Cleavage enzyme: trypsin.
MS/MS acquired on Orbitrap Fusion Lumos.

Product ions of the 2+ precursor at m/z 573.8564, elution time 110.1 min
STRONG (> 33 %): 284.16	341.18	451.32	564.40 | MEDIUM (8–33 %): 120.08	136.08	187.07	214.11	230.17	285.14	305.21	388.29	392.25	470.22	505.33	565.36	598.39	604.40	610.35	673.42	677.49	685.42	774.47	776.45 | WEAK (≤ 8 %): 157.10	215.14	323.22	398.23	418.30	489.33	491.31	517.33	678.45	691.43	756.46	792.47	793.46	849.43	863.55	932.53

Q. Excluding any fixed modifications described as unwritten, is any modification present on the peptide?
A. Yes, as follows: a TMTpro tag on K8.

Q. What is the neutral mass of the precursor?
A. (m/z − 1.00728) × 2 = 1145.698 Da.

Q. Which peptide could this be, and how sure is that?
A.
1. VSPGEILK(+304.21) - good, 95%

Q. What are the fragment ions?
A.
GE internal: 187.07
b3: 284.16
whole tag: 305.21
b4: 341.18
y1: 451.32
b5: 470.22
y2: 564.40
y3: 677.49
y5: 863.55

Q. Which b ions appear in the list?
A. b3, b4 and b5.

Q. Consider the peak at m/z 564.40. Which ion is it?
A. m/z 564.40 is identified as y2, representing the last 2 residues (LK), charge 1+.

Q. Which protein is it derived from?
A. RRP15-like protein (Rrp15, Q9CYX7), residues 10 to 17.